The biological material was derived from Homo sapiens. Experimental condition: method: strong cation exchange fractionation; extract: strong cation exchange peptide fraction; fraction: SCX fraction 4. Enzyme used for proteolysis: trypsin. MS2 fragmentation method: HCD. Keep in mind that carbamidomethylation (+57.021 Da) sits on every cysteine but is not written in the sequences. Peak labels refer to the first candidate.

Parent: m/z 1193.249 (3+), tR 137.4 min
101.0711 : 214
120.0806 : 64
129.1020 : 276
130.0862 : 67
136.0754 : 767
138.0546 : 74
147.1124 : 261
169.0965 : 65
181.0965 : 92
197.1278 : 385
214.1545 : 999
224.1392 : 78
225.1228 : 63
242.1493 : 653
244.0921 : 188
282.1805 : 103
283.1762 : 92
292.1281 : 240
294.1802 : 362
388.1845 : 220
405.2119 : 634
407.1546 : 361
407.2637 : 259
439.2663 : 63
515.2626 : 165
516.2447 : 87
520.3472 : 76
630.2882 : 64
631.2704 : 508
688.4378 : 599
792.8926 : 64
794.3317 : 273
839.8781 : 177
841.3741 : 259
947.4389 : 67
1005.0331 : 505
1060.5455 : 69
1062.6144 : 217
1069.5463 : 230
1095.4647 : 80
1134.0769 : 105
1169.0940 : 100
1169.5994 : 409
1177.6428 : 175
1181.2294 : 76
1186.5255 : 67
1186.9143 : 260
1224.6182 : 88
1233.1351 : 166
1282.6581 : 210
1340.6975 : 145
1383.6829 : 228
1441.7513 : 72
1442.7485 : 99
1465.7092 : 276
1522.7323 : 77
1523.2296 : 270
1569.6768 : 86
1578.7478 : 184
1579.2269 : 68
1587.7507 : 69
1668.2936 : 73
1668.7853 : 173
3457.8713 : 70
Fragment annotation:
  101.0711 a1
  120.0806 immonium F
  129.1020 y1-18
  130.0862 y1-17
  136.0754 immonium Y
  147.1124 y1
  169.0965 internal PA
  214.1545 a2
  224.1392 b2-18
  225.1228 b2-17
  242.1493 b2
  244.0921 internal QD
  282.1805 internal LPA
  292.1281 internal YQ
  294.1802 y2
  388.1845 b3-17
  405.2119 b3
  407.1546 internal YQD
  407.2637 y3
  439.2663 internal PNVK
  515.2626 b4-18
  516.2447 b4-17
  520.3472 y4
  630.2882 b5-18
  631.2704 b5-17
  688.4378 y6
  794.3317 b6-17
  1005.0331 y18(2+)
  1060.5455 y19-18(2+)
  1062.6144 y10
  1069.5463 y19(2+)
  1095.4647 b9-17
  1169.0940 y21(2+)
  1169.5994 y21(2+) isotope
  1177.6428 y11
  1186.9143 parent-18(3+)
  1224.6182 y22-17(2+)
  1233.1351 y22(2+)
  1282.6581 y23(2+)
  1340.6975 y12
  1383.6829 y25(2+)
  1441.7513 y13
  1442.7485 y13 isotope
  1522.7323 y27(2+)
  1523.2296 y27(2+) isotope
  1668.2936 y29(2+)
  1668.7853 y29(2+) isotope
Likeliest peptide: QLYQDYSDVQAQEPNVKETYDSSSLPALLFK isolated at M+1
Certainty: strong
Modified residues: none; Explained intensity: 84%; Backbone bonds with an ion: 18 of 30; Protein's organism: Homo sapiens; Observed mass: 3576.725 Da (M+1 peak)